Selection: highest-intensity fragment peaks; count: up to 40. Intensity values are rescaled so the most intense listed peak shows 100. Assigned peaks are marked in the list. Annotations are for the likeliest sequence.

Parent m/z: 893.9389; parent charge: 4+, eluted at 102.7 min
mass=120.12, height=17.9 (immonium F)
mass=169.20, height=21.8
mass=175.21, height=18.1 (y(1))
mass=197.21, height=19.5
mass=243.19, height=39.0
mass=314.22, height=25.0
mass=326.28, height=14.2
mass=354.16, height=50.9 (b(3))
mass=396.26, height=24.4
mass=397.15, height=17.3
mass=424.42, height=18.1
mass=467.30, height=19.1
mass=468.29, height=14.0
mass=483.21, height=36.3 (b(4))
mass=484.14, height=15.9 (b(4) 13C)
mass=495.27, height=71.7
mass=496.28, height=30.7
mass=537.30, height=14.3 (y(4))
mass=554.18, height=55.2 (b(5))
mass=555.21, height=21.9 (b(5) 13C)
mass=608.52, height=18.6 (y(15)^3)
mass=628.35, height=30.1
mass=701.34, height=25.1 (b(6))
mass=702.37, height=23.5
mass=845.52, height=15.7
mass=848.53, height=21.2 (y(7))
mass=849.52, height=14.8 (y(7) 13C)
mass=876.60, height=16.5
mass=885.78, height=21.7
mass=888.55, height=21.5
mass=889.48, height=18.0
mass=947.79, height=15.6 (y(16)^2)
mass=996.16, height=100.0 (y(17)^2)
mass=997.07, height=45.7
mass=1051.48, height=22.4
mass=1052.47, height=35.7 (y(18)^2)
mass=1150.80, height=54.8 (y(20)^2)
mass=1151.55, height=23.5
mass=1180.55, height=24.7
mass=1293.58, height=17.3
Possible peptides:
1. [-17.0265]-QELEAFIEQTTPVLPASEEERDTQPTLSFQR	probable, 90%
Modified residues: cyclisation to pyroglutamate on the N-terminus; Formula: C156H242N40O56; Monoisotopic mass: 3571.7318 Da; Bonds covered: 12 of 30; Measured neutral mass: 3571.726 Da; Residues whose order the peaks leave open: Q1-L3, I7-T11, P12-V13, S17-Q24, P25-L27, S28-Q30

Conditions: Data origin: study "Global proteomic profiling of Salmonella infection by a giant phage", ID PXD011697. Recorded for this sample: organism: Salmonella enterica serovar Typhimurium; material: cells; medium: M9CA medium with glucose. Protease used: trypsin. Measured on Orbitrap Fusion Lumos. Fragment masses are of low resolution, good to about 0.5 m/z.